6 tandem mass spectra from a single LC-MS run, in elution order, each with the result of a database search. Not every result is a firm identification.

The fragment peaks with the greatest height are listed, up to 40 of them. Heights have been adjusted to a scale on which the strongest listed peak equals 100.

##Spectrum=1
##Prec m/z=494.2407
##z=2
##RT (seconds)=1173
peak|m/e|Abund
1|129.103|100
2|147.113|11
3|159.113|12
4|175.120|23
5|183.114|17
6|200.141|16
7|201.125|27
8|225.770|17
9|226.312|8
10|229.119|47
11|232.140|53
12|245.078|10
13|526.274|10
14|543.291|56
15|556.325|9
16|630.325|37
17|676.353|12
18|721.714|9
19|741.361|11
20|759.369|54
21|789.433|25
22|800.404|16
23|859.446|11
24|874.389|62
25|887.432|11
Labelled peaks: y1 175.120, y2 232.140, y5 543.291, y6 630.325, y7 759.369, y8 874.389, b2 229.119, y7-H2O 741.361, a2 201.125, int DE 245.078
Proposed sequence: IDESPVDGR, very strong

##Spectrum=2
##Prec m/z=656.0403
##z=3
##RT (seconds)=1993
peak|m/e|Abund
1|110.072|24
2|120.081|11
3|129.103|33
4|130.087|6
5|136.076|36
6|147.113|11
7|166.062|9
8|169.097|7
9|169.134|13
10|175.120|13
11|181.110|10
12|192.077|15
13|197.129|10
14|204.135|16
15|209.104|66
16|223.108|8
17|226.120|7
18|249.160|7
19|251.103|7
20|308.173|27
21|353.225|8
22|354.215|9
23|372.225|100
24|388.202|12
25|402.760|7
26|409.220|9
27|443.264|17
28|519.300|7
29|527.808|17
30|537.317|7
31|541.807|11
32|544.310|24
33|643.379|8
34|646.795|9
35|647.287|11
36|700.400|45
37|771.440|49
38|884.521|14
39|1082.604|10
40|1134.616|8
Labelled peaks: none
Proposed sequence: no peptide assigned

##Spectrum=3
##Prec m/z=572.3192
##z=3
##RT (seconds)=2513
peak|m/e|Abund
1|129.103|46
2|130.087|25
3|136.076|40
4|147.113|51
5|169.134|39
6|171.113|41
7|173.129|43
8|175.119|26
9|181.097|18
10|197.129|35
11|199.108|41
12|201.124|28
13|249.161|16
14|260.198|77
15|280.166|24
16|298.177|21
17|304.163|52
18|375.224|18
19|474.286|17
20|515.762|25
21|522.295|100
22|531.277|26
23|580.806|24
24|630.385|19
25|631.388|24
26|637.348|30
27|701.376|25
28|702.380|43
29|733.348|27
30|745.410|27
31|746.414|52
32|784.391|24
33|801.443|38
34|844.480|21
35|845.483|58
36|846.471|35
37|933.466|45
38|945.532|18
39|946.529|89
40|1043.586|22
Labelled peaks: y1 175.119, y2 304.163, y10++ 531.277, y11++ 580.806, y12++ 637.348, y13++ 701.376, y15++ 801.443, b2 201.124, a2 173.129
Proposed sequence: LSLQLVSATVAGRDER, very strong

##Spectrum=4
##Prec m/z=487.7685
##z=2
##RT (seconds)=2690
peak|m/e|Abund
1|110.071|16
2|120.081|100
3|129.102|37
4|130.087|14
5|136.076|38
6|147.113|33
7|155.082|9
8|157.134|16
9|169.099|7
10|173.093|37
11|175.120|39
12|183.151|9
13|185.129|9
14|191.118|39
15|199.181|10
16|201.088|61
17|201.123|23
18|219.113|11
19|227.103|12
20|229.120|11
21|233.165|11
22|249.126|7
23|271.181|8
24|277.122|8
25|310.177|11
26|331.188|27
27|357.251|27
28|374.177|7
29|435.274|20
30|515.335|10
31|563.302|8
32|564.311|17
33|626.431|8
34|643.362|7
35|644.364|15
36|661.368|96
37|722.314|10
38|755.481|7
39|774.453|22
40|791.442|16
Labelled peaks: y1 175.120, y3 435.274, y4 564.311, y5 661.368, y5++ 331.188, y6 774.453, b2 201.088, y2-NH3 271.181, y5-H2O 643.362, a2 173.093, int PE 227.103, immonium F 120.081
Proposed sequence: AELPEFLR, strong

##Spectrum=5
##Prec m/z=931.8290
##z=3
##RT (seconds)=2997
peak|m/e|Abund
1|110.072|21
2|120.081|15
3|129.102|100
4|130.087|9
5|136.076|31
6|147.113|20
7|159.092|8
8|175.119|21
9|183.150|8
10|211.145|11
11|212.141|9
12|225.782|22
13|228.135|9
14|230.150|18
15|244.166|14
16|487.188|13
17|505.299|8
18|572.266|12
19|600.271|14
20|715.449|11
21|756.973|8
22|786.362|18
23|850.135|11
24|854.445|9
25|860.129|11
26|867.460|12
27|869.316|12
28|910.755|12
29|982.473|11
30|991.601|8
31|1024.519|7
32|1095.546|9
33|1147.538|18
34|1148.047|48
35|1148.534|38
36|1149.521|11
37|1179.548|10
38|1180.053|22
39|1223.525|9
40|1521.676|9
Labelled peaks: none
Proposed sequence: no confident match

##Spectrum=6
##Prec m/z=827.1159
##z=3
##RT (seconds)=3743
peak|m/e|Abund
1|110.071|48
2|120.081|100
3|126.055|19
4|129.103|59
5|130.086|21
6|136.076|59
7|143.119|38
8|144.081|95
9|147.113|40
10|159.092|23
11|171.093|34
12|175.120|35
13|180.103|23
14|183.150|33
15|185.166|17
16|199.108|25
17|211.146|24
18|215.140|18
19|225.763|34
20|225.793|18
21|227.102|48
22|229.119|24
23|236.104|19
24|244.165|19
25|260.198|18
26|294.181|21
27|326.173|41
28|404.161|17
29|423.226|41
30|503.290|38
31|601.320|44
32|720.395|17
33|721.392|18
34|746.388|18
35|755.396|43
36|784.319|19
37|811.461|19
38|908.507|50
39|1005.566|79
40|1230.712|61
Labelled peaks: y1 147.113, y2 260.198, y5 601.320, y7 811.461, y8 908.507, y9 1005.566, y9++ 503.290, b7 755.396, y1-H2O 129.103, y1-NH3 130.086, a2 185.166, int PPV 294.181, int VPE 326.173, int PVPE 423.226
Proposed sequence: LVEEGNIPPVPEVTPPPIPEDLK, strong

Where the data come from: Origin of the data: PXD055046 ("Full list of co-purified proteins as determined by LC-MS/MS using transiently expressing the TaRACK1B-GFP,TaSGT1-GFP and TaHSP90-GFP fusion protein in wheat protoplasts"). Species: Triticum aestivum. Protoplasts harvested 16 h after transfection, lysed, immunoprecipitated on beads, glycine elution; SDS lysis, overnight trypsin digestion, C18 desalting; nanoLC (Easy nLC) Q Exactive LC-MS/MS, data-dependent acquisition. Sample details: material: protoplasts; genotype: transient expression of TaSGT1-GFP; treatment: bait TaSGT1-GFP; time: 16 h after transfection; extract: immunoprecipitation eluate. The sample was digested using trypsin. Peptide fragmentation: HCD.